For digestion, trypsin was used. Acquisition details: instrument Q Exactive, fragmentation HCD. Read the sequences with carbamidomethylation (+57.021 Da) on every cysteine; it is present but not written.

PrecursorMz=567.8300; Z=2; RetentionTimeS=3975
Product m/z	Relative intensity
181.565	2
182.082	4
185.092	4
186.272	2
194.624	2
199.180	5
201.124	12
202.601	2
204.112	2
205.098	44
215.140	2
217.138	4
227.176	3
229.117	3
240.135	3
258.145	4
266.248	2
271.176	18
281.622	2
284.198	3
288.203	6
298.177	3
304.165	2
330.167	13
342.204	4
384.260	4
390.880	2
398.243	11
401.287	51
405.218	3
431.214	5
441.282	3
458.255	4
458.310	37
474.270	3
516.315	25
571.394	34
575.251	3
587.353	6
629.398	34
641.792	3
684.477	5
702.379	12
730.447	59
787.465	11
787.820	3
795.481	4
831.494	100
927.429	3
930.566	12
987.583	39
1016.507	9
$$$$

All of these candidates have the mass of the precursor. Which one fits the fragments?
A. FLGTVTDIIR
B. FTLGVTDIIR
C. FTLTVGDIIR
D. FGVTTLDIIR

D, that is, FGVTTLDIIR. Series b and y, matched ions: 4 for A, 4 for B, 4 for C and 11 for D.

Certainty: 0.99
Fragment ions: 199.18 [II-CO internal]; 201.12 [VT internal]; 205.10 [b2]; 215.14 [TL internal]; 227.18 [II internal]; 229.12 [LD internal]; 240.14 [GVT-H2O internal]; 258.15 [GVT internal]; 271.18 [y2-NH3]; 288.20 [y2]; 304.17 [b3]; 330.17 [TLD internal]; 342.20 [LDI internal]; 384.26 [y3-NH3]; 401.29 [y3]; 405.22 [b4]; 431.21 [TTLD internal]; 516.32 [y4]; 629.40 [y5]; 730.45 [y6]; 831.49 [y7]; 930.57 [y8]; 987.58 [y9]